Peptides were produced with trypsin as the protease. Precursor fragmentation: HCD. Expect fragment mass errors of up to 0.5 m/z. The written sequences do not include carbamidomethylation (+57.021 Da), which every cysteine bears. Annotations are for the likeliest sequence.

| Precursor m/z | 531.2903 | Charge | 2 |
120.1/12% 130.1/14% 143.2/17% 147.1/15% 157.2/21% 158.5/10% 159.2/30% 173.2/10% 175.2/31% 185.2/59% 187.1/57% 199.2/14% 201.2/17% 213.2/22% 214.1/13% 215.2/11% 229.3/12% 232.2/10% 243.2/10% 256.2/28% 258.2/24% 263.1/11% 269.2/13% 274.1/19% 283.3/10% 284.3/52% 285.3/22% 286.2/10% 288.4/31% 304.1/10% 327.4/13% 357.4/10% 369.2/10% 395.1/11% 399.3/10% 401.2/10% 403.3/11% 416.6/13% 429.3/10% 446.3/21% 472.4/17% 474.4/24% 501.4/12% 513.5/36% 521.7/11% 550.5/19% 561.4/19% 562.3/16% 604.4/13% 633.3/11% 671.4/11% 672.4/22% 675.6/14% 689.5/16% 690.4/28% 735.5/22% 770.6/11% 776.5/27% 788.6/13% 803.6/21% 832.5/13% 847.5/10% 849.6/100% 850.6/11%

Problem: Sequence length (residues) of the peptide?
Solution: Number of residues: 9.

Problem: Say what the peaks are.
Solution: 849.6 = y_7, 185.2 = a_2, 175.2 = y_1, 256.2 = y_2-H2O, 735.5 = y_6, 213.2 = b_2, 157.2 = y_1-H2O, 274.1 = y_2, 550.5 = y_4, 788.6 = b_7, 327.4 = b_3, 120.1 = imm(F), 850.6 = y_7 M+1, 403.3 = y_3

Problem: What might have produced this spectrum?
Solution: LVNGQFEVR
Certainty: 99%

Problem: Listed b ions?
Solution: b2, b3 and b7.

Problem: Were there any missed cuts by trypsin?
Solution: Zero.

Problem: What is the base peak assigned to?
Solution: The ion at m/z 849.6 is y_7, corresponding to the last 7 residues (NGQFEVR), charge 1+.

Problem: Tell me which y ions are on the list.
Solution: y1, y2, y3, y4, y6 and y7.